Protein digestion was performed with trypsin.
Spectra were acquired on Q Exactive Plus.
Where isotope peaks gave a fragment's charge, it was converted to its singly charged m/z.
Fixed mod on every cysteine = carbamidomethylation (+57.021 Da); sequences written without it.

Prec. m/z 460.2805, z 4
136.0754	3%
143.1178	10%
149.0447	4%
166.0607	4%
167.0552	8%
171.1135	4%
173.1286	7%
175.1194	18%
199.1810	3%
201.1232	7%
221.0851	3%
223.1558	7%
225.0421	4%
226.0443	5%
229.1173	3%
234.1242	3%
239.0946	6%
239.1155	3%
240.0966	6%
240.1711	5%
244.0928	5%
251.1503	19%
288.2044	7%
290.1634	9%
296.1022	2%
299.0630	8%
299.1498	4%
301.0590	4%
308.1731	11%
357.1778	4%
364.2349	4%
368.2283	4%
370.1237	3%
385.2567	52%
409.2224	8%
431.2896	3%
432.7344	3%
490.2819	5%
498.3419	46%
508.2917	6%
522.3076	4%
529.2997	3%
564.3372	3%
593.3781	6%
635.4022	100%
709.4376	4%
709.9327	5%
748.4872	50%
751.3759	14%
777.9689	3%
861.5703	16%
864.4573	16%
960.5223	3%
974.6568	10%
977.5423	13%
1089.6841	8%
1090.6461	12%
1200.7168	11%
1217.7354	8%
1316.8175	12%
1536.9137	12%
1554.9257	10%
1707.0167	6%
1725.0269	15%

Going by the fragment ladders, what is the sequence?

A neutral mass of 1837.093 Da follows from the precursor at m/z 460.2805 with charge 4+.

Start at 19.018 (water plus a proton) and follow the y series from the C-terminus:
y1 175.1194: +156.1016 = R
y2 288.2044: +113.0850 = L/I
y3 385.2567: +97.0523 = P
y4 498.3419: +113.0852 = L/I
y5 635.4022: +137.0603 = H
y6 748.4872: +113.0850 = L/I
y7 861.5703: +113.0831 = L/I
y8 974.6568: +113.0865 = L/I
y9 1089.6841: +115.0273 = D
y10 1217.7354: +128.0513 = Q
y11 1316.8175: +99.0821 = V
y13 1554.9257: +238.1082 = perhaps H + T (order unknown)
y15 1725.0269: +170.1012 = perhaps A + V, or G + L/I (order unknown)
What remains between the final y ion and the whole peptide (MH+)? 113.07 = L/I

b ladder, read from the N-terminal end, beginning with a proton (1.007):
b2 171.1135: +170.1062 = perhaps A + V, or G + L/I (order unknown)
b? 522.3076: +351.1941 = unidentified residues
b? 864.4573: +342.1497 = unidentified residues
b? 977.5423: +113.0850 = L/I

From b 171.1135, y 1725.0269 and the neutral mass: 57.03 = G
From b 171.1135, y 1554.9257 and the neutral mass: 113.07 = L/I

The steps fix LGL[238.1082 Da]VQDLLLHLPLR, where a mass stands for residues that they leave open. Read L as L or I.

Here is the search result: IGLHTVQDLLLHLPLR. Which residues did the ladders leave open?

The gap of 238.1082 is HT, calculated 238.107.
The whole peptide comes to 1837.094 Da, against 1837.093 measured.

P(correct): 0.99
Interpreted peaks:
635.4022 y5
385.2567 y3
748.4872 y6
498.3419 y4
251.1503 internal-LH
175.1194 y1
861.5703 y7
864.4573 b8
1725.0269 y15
977.5423 b9
1536.9137 y13-H2O
1316.8175 y11
308.1731 internal-GLH
1200.7168 y10-NH3
1554.9257 y13
143.1178 a2
974.6568 y8
409.2224 internal-GLHT
1089.6841 y9
1217.7354 y10
201.1232 internal-TV
173.1286 internal-TV-CO
223.1558 internal-LH-CO
288.2044 y2
1707.0167 y15-H2O
244.0928 internal-QD
709.9327 y12++ iso1
357.1778 internal-QDL
522.3076 b5
364.2349 internal-LLH
368.2283 y3-NH3
709.4376 y12++
171.1135 b2
960.5223 b9-NH3
777.9689 y13++
431.2896 y7++
432.7344 b8++
239.1155 internal-HT
229.1173 internal-DL